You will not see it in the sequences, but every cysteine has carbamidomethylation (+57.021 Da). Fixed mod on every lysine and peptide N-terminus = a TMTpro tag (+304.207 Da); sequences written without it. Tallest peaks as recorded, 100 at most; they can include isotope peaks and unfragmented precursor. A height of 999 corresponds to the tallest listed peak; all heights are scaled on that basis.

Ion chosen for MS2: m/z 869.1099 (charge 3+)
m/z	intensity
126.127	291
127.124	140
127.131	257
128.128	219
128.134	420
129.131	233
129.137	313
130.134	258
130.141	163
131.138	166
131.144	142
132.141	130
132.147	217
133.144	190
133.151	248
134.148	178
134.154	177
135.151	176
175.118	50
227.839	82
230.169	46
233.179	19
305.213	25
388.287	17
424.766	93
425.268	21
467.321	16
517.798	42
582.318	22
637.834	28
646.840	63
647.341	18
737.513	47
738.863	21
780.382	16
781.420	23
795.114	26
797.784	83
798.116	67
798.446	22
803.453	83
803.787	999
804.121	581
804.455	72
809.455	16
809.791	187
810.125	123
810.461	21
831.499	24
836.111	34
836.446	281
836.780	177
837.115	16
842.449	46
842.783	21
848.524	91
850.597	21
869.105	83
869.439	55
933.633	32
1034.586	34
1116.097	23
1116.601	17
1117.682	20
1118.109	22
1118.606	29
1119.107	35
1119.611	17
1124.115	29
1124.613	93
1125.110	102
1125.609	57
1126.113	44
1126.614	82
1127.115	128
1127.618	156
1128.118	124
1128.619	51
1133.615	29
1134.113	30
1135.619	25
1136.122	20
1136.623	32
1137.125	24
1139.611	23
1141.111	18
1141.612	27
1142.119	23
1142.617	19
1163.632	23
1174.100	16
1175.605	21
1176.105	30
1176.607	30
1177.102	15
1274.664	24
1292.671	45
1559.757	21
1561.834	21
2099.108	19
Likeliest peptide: KLT[Phospho]S[Phospho]DEEGEPSGKR (0.99)
Mods: phosphorylation on T3 and phosphorylation on S4
Chemical formula: C86[13C]21H182N22[15N]6O41P2
Explained intensity: 56%
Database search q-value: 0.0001
From protein: RNA polymerase-associated protein LEO1 (LEO1, Q8WVC0)
Location: 627-640
Residues the ladder does not order: T3-D5, G8-E9, P10-K13
Interpreted peaks:
175.118	y1 +R
848.524	y5
424.766	y5 2+
1034.586	y7 +GE
517.798	y7 2+
1163.632	y8 +E
582.318	y8 2+
1292.671	y9 +E
646.840	y9 2+
737.513	b1 +K
850.597	b2 +L
831.499	y5-NH3
1274.664	y9-H2O
637.834	y9-H2O 2+
738.863	y11-H3PO4 2+
933.633	b3-H3PO4
467.321	b3-H3PO4 2+
836.446	parent-H3PO4 3+
869.105	parent 3+
305.213	intact tag
126.127	reporter ion
127.124	reporter ion
127.131	reporter ion
128.128	reporter ion
128.134	reporter ion
129.131	reporter ion
129.137	reporter ion
130.134	reporter ion
130.141	reporter ion
131.138	reporter ion
131.144	reporter ion
132.141	reporter ion
132.147	reporter ion
133.144	reporter ion
133.151	reporter ion
134.148	reporter ion
134.154	reporter ion
135.151	reporter ion
425.268	y5 2+ isotope
647.341	y9 2+ isotope
836.780	parent-H3PO4 3+ isotope
837.115	parent-H3PO4 3+ 2nd isotope
869.439	parent 3+ isotope

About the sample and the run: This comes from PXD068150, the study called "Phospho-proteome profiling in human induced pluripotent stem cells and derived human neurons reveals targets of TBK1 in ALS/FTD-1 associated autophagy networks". Sampled organism(s): Homo sapiens. The sample: method: TMTpro 18-plex, Orbitrap HCD MS2. Enzymatic digestion was performed using trypsin. The fragments were produced by HCD.